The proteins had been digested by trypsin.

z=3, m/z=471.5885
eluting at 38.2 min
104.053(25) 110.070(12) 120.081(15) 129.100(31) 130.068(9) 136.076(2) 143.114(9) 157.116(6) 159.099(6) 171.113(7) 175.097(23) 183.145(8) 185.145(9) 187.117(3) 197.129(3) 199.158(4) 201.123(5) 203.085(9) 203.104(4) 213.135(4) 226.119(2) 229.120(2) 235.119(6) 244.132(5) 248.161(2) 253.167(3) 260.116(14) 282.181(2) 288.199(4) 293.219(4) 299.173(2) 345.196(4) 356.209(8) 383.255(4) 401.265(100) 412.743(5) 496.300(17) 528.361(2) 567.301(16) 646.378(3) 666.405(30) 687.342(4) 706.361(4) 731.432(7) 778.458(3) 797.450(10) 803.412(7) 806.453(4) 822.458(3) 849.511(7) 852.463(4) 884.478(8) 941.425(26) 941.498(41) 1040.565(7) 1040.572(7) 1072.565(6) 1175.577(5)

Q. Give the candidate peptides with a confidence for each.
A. MAGLVGSMGIAHLR
Match confidence: firm, 99%

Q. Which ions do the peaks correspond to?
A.
213.135 → y3^2+
496.300 → y4
666.405 → y6
797.450 → y7
884.478 → y8
941.498 → y9
1040.565 → y10
203.085 → b2
226.119 → int. VGS-H2O
244.132 → int. VGS
104.053 → M immonium
110.070 → H immonium

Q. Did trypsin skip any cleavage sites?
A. No missed cleavages.

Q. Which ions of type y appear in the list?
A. y3, y4, y6, y7, y8, y9 and y10.

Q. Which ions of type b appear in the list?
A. b2.